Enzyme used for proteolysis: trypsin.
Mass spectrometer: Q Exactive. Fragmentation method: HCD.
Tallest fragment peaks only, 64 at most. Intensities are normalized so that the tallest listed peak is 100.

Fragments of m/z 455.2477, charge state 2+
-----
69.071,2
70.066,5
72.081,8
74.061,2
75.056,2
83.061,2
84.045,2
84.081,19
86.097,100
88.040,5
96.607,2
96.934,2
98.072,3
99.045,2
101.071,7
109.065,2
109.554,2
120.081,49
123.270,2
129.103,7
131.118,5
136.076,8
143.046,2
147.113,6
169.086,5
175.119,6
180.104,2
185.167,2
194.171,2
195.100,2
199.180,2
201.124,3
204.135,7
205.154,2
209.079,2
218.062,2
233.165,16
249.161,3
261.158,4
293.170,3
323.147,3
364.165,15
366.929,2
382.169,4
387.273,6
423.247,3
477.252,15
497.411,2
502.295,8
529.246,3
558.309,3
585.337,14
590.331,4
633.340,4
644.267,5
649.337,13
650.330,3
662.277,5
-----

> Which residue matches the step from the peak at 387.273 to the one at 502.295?
The residue matching the gap of 115.022 is aspartate (D), residue mass 115.027.

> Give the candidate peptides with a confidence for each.
FLM(+15.99)DVLR (confidence 0.90)

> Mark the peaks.
imm L/I 86.097, imm F 120.081, a(2) 233.165, y(5)-CH4SO 585.337, y(5) 649.337, imm V 72.081, y(4) 502.295, y(3) 387.273, y(1) 175.119, imm D 88.040, b(2) 261.158, prec-CH4SO++ 423.247

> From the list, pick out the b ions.
b2.